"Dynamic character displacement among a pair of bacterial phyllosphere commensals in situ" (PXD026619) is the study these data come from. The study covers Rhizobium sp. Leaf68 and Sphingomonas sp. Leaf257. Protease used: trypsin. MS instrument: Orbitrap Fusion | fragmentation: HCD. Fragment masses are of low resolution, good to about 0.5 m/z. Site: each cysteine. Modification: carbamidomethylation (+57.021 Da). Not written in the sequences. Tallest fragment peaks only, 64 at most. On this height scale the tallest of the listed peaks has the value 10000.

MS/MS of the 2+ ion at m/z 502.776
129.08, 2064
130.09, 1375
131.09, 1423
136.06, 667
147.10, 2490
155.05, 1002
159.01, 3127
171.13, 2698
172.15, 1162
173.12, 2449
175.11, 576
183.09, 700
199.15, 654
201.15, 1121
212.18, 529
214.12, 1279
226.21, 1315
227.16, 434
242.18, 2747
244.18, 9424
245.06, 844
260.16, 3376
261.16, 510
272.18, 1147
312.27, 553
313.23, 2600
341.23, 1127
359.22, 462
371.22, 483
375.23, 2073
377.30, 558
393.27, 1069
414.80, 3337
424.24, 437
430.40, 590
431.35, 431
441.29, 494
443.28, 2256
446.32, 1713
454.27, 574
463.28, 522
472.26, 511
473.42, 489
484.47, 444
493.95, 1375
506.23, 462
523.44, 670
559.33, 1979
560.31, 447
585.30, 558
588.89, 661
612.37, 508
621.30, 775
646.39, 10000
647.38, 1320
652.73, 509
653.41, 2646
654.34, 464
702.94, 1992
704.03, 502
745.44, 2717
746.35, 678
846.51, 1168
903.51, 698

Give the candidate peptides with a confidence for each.
TGTVSLAMPK, 99%

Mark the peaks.
y_6	646.39
y_2	244.18
b_3	260.16
y_8-H2O++	414.80
b_2	159.01
b_3-H2O	242.18
y_7	745.44
y_1	147.10
y_9-H2O++	443.28
y_3	375.23
y_1-H2O	129.08
y_5 or b_6	559.33
y_4	446.32
a_2	131.09
precursor-H2O++	493.95
y_6 iso1	647.38
y_2-H2O	226.21
y_8	846.51
b_4-H2O	341.23
y_9	903.51
y_7 iso1	746.35
b_7-H2O	612.37
b_4	359.22